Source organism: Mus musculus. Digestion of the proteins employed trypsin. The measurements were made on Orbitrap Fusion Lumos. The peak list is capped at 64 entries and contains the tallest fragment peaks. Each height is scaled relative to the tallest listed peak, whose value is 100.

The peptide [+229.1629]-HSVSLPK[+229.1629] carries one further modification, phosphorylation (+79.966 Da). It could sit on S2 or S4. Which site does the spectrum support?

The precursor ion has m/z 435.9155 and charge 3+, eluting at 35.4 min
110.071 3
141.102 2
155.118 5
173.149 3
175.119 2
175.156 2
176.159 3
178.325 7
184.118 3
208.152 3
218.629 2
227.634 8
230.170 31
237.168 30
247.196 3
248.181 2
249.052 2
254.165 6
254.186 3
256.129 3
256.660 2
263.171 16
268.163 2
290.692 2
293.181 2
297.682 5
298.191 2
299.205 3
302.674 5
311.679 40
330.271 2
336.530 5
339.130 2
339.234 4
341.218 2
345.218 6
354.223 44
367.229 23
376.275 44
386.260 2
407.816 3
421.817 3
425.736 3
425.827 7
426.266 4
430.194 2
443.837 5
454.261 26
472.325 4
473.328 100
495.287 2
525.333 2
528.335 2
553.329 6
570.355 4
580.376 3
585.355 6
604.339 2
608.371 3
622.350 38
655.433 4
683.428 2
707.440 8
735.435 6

ion(s): b2++ at 227.634, b2 at 454.261 and b3 at 553.329 | fits: S4 | does not fit: S2. S4 bears the modification, and the peptide is [+229.1629]-HSVS[+79.9663]LPK[+229.1629].

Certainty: probable, 95%
Annotated peaks: 110.071 -> imm H, 184.118 -> b1++, 218.629 -> b2-H2O++, 227.634 -> b2++, 230.170 -> whole tag, 237.168 -> y2++, 268.163 -> b3-H2O++, 311.679 -> b4-H3PO4++, 339.234 -> a1, 367.229 -> b1, 376.275 -> y1, 426.266 -> a2, 454.261 -> b2, 473.328 -> y2, 525.333 -> a3, 553.329 -> b3, 622.350 -> b4-H3PO4, 655.433 -> y4-H3PO4, 735.435 -> b5-H3PO4